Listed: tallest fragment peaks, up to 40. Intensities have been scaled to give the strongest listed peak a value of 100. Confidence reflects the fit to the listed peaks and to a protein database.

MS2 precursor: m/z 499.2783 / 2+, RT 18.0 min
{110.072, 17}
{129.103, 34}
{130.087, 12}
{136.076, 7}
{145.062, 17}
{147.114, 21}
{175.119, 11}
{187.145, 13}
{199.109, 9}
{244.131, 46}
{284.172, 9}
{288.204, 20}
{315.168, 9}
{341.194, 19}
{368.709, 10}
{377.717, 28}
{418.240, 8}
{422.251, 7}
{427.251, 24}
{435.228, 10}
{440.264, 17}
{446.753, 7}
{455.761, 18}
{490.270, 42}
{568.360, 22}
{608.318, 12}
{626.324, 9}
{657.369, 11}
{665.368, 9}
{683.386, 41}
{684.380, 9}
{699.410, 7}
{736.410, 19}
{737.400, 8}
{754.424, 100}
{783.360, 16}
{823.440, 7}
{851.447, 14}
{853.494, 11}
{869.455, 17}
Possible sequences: {"SGVADKVGHK": "almost certain"}
Modified residues: none
Elemental formula: C42H72N14O14
Protein match: CO dehydrogenase/acetyl-CoA synthase delta subunit, TIM barrel (DEACI_1303, A0A8S0VXF1)
Protein's organism: Acididesulfobacillus acetoxydans
Peptide ends: one end was not made by the enzyme
Labelled peaks:
- Imm-H, 110.072
- y1-H2O, 129.103
- y1-NH3, 130.087
- b2, 145.062
- y1, 147.114
- b3, 244.131
- y2, 284.172
- b4, 315.168
- y3, 341.194
- y7-H2O^2+, 368.709
- y7^2+, 377.717
- y8-H2O^2+, 418.240
- y4-H2O, 422.251
- y8^2+, 427.251
- y4, 440.264
- y9-H2O^2+, 446.753
- y9^2+, 455.761
- precursor-H2O^2+, 490.270
- y5, 568.360
- y6, 683.386
- y7-H2O, 736.410
- y7-NH3, 737.400
- y7, 754.424
- b9, 851.447
- y8, 853.494

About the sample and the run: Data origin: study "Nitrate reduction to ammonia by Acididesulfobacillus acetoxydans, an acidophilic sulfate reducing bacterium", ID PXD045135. This sample is of Acididesulfobacillus acetoxydans origin. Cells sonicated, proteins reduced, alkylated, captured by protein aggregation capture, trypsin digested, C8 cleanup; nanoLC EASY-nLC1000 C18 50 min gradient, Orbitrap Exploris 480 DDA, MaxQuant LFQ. Protein digestion was performed with trypsin. Fragment spectra were generated by HCD and measured on Orbitrap Exploris 480.